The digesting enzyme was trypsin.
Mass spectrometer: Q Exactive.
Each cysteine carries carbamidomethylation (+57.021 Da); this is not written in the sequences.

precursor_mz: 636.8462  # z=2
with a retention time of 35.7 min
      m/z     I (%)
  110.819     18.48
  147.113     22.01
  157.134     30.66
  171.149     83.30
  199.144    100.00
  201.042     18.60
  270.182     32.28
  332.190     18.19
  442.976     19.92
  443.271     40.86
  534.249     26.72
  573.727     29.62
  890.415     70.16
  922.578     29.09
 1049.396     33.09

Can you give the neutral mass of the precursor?
Using (m/z − 1.00728) × 2, the mass is 1271.678 Da.

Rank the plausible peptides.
{"VVAIAADVSDGQK": "firm, 99%"}

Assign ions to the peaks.
147.11 (y1), 171.15 (a2), 199.14 (b2), 270.18 (b3), 332.19 (y3), 534.25 (y5), 890.42 (y9)

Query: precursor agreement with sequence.
By calculation the m/z is 636.8433, which means an error of +4.5 ppm.

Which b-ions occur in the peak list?
b2 and b3.

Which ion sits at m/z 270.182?
m/z 270.182: b3, the first 3 residues (VVA), charge 1+.